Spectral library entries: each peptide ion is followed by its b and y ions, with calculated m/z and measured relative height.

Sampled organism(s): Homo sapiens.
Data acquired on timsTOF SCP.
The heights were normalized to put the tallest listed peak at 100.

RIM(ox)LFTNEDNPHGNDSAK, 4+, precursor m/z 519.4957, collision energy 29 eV
417.228 100 b3
511.260 19 b8^2+
530.312 86 b4
591.273 80 y6
592.252 73 y11^2+
677.380 77 b5
728.332 71 y7
778.428 61 b6
825.385 24 y8

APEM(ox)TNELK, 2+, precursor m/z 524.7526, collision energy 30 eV
260.197 100 y2
298.140 54 b3
389.239 50 y3
445.175 59 b4
503.282 64 y4
604.330 88 y5
660.266 55 b6
751.365 52 y6
789.308 53 b7
880.408 76 y7
902.392 49 b8
977.461 66 y8

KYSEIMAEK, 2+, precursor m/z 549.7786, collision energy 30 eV
276.155 83 y2
292.166 83 b2
347.193 58 y3
379.198 80 b3
478.233 69 y4
508.240 93 b4
591.317 56 y5
621.324 27 b5
720.360 43 y6
752.365 84 b6
807.392 100 y7
823.402 16 b7
952.444 50 b8
970.455 57 y8

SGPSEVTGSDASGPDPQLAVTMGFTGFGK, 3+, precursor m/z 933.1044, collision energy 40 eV
329.146 58 b4
408.224 64 y4
458.188 83 b5
473.229 84 y9^2+
509.272 78 y5
557.257 32 b6
614.823 78 y12^2+
656.340 71 y6
658.304 81 b7
713.362 63 y7
715.326 46 b8
727.379 54 y14^2+
802.358 50 b9
833.419 95 y16^2+
844.402 64 y8
861.930 87 y17^2+
905.446 74 y18^2+
917.385 38 b10
945.450 72 y9
988.422 69 b11
1041.994 46 y21^2+
1044.518 100 y10
1075.454 18 b12
1115.555 50 y11
1132.475 50 b13
1228.639 38 y12

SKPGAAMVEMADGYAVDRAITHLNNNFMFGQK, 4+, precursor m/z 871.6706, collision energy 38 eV
479.261 98 y4
501.741 54 b10^2+
610.302 81 y5
643.323 99 b7
725.848 83 y12^2+
742.392 100 b8
817.909 31 y14^2+
871.434 61 b9
985.456 8 y8
1002.475 88 b10
1038.526 36 y18^2+
1099.499 50 y9
1136.546 86 b22^2+
1212.583 22 y10

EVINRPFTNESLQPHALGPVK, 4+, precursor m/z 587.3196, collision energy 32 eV
343.234 67 y3
400.255 100 y4
409.748 38 y8^2+
513.340 46 y5
530.319 83 y10^2+
573.835 67 y11^2+
584.377 91 y6
600.804 84 b10^2+
612.346 91 b5
721.436 7 y7
745.902 39 y14^2+
818.488 64 y8
867.962 26 y16^2+
946.547 50 y9

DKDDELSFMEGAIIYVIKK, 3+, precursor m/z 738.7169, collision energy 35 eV
244.129 87 b2
359.156 68 b3
438.799 76 y7^2+
487.360 71 y4
502.829 55 y9^2+
632.870 83 y11^2+
650.424 17 y5
716.310 100 b6
749.921 87 y13^2+
763.508 43 y6
803.342 70 b7
876.592 38 y7
947.629 47 y8
950.410 28 b8
986.011 55 y17^2+
1004.650 19 y9
1081.451 57 b9